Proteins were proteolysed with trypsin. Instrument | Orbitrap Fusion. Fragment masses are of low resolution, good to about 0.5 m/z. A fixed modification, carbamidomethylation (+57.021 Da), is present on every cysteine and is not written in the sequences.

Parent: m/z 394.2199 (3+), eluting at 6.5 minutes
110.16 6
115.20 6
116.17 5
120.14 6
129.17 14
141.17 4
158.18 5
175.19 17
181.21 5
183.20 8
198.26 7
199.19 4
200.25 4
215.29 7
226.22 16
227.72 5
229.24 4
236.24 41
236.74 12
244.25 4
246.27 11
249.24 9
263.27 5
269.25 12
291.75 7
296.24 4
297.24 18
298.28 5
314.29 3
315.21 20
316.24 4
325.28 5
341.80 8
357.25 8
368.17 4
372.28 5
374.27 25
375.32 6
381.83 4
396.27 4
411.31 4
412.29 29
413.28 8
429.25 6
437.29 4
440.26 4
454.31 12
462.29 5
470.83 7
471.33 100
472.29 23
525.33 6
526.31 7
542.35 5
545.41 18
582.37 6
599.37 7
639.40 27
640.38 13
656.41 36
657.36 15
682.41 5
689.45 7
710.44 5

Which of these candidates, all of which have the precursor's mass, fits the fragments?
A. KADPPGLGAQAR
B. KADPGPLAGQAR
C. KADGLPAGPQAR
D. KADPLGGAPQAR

D fits best. The b and y ion matches total 8 for A, 9 for B, 14 for C and 19 for D.

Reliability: almost certain, 99%
Annotated peaks:
175.19 y1
183.20 b2-NH3
236.24 y4++
246.27 y2
297.24 b3-H2O
315.21 b3
357.25 y3-NH3
374.27 y3
375.32 y3 iso1
412.29 b4
413.28 b4 iso1
454.31 y4-NH3
471.33 y4
472.29 y4 iso1
542.35 y5
582.37 b6
599.37 y6
639.40 b7
640.38 b7 iso1
656.41 y7
657.36 y7 iso1
710.44 b8